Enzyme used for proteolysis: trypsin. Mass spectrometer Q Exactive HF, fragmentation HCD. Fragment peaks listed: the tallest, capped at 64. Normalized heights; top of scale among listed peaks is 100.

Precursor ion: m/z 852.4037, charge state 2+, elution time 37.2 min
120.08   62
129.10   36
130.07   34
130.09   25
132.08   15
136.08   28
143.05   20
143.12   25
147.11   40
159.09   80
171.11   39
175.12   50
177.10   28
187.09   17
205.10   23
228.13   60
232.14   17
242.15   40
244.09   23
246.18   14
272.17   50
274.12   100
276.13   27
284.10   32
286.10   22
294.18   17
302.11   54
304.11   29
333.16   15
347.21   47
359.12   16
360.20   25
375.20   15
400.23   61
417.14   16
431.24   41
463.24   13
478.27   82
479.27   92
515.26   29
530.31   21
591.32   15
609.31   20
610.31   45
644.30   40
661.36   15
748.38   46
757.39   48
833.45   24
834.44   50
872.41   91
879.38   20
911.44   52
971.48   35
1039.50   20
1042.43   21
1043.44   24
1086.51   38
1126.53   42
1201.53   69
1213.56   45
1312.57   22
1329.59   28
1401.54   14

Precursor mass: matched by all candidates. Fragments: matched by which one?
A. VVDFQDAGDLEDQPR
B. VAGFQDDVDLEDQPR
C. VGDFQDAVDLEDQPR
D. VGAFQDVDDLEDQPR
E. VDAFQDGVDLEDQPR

VAGFQDDVDLEDQPR, choice B. The b and y ions that match come to 7 for A, 14 for B, 8 for C, 12 for D and 8 for E.

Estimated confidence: high, 99%
Identified fragments: 120.08 = imm F, 143.12 = a2, 171.11 = b2, 175.12 = y1, 228.13 = b3, 272.17 = y2, 276.13 = internal AGF, 347.21 = a4, 359.12 = internal QDD, 375.20 = b4, 400.23 = y3, 515.26 = y4, 644.30 = y5, 757.39 = y6, 872.41 = y7, 971.48 = y8, 1086.51 = y9, 1201.53 = y10, 1312.57 = y11-17, 1329.59 = y11